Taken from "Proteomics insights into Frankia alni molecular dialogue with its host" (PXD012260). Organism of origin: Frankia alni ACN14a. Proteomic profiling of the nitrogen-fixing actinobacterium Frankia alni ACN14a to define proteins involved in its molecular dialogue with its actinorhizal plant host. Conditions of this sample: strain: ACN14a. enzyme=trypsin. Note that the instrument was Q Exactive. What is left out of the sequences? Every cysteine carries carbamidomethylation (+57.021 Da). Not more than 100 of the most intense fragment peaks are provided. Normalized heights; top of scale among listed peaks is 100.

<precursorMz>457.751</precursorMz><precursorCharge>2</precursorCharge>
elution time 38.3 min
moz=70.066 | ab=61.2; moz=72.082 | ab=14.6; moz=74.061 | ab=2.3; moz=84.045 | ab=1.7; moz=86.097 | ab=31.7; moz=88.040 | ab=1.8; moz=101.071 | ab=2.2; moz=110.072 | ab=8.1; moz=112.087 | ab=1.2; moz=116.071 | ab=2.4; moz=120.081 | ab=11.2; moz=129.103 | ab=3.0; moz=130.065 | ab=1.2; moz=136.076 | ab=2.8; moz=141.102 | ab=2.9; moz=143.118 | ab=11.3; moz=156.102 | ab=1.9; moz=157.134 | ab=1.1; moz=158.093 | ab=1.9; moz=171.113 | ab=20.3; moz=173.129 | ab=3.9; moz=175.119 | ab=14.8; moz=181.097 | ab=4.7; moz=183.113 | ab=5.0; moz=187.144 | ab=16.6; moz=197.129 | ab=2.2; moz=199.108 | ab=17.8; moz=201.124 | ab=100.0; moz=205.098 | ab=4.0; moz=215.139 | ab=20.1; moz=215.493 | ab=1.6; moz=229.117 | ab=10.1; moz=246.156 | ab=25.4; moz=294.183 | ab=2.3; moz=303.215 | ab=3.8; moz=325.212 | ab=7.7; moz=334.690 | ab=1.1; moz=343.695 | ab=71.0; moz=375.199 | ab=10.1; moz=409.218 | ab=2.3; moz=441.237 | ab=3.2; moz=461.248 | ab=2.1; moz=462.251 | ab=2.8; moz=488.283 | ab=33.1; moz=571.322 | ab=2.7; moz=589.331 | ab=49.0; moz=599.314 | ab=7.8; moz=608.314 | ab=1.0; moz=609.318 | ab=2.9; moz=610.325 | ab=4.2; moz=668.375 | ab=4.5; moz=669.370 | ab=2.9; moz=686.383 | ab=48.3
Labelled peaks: {"201.124": "a2", "343.695": "y6++", "70.066": "immonium P", "589.331": "y5", "686.383": "y6", "488.283": "y4", "86.097": "immonium L/I", "246.156": "y2", "171.113": "int PT-CO", "215.139": "int TL", "199.108": "int PT", "187.144": "int TL-CO", "175.119": "y1", "375.199": "y3", "229.117": "b2", "181.097": "int PT-H2O", "668.375": "y6-H2O", "441.237": "int PTLE", "571.322": "y5-H2O", "74.061": "immonium T", "197.129": "int TL-H2O", "158.093": "y1-NH3", "88.040": "a1", "84.045": "immonium E-H2O", "112.087": "immonium R-NH3", "334.690": "y6-H2O++"}
Call: DLPTLEAR (99%)
Modified residues: none
Calculated monoisotopic mass: 913.4869 Da
Matched intensity: 83%
Bond coverage: 6 of 7
Observed mass: 913.487 Da
Residues the ladder does not order: D1-L2